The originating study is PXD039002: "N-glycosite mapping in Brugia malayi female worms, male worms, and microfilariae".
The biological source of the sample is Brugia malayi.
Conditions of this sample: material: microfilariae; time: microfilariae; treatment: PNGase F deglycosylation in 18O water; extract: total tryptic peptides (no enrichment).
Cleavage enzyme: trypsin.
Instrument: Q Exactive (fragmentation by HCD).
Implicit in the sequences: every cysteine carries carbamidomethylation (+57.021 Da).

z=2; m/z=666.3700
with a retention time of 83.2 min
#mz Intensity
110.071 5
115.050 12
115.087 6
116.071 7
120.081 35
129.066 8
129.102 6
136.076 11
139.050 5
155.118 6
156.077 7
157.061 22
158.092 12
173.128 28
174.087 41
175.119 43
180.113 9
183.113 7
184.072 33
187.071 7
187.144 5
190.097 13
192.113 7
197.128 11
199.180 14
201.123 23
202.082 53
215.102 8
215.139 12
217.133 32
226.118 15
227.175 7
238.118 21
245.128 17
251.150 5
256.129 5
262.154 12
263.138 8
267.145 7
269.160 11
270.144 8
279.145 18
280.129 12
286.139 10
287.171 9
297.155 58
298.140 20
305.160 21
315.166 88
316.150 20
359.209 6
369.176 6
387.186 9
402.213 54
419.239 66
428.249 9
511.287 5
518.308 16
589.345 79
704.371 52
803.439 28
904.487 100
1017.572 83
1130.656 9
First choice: NSIITVDAVPFR
Chance of being right: 0.99
Alternatives: none
Molecular formula: C60H98N16O18 | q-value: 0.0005 | Protein match: 40S ribosomal protein S8 (bma-rps-8, A0A0K0J019) | Measured neutral mass: 1330.725 Da
Annotated peaks: 175.119: y1+ | 419.239: y3+ | 518.308: y4+ | 589.345: y5+ | 704.371: y6+ | 803.439: y7+ | 904.487: y8+ | 1017.572: y9+ | 1130.656: y10+ | 202.082: b2+ | 315.166: b3+ | 428.249: b4+ | 158.092: y1-NH3+ | 305.160: y2-NH3+ | 402.213: y3-NH3+ | 184.072: b2-H2O+ | 297.155: b3-H2O+ | 298.140: b3-NH3+ | 511.287: b5-H2O+ | 174.087: a2+ | 287.171: a3+ | 173.128: internal SI-CO | 183.113: internal SI-H2O | 187.071: internal DA | 187.144: internal IT-CO | 197.128: internal VP | 199.180: internal II-CO | 201.123: internal SI | 215.102: internal VD | 215.139: internal IT | 217.133: internal PF-CO | 227.175: internal II | 245.128: internal PF | 286.139: internal VDA | 316.150: internal TVD | 387.186: internal TVDA | 120.081: imm F